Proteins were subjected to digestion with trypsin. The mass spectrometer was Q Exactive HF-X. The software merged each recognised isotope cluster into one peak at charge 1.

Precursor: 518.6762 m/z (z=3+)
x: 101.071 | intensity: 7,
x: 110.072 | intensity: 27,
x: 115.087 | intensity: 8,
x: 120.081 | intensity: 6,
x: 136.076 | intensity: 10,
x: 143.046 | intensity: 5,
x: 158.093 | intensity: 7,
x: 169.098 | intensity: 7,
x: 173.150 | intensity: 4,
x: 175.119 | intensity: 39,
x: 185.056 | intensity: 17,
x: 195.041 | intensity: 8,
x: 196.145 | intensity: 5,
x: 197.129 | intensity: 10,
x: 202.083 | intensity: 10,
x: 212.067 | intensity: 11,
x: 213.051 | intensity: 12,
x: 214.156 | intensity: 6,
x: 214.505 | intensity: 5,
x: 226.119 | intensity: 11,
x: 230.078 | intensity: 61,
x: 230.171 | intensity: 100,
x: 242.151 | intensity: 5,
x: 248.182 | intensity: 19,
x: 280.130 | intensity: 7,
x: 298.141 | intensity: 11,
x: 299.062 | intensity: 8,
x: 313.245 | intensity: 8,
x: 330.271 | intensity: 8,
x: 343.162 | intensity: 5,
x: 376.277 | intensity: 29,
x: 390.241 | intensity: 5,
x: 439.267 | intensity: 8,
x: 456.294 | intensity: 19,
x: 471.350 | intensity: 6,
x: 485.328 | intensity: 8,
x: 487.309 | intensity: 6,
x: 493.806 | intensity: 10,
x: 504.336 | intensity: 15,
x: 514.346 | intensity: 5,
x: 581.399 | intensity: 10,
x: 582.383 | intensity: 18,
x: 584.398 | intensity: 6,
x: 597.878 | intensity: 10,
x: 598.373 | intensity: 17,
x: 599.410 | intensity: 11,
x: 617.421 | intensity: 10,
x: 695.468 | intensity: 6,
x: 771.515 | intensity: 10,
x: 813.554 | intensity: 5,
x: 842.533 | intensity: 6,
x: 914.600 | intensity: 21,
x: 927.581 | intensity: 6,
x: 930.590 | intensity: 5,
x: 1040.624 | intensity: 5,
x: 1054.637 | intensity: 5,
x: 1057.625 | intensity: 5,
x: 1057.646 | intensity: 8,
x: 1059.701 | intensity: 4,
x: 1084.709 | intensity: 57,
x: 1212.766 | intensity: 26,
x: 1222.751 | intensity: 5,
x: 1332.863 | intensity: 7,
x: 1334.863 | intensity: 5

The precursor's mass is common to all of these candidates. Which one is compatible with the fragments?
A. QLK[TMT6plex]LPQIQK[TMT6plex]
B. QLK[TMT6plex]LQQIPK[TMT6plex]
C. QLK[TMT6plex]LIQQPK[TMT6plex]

A, QLK[TMT6plex]LPQIQK[TMT6plex].

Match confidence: 99%
Fragment assignments: 376.277 [y(1)], 504.336 [y(2)], 617.421 [y(3)], 842.533 [y(5)], 242.151 [b(2)], 599.410 [b(3)], 487.309 [y(2)-NH3], 581.399 [b(3)-H2O], 582.383 [b(3)-NH3], 695.468 [b(4)-NH3], 101.071 [a(1)], 214.156 [a(2)], 230.171 [intact tag]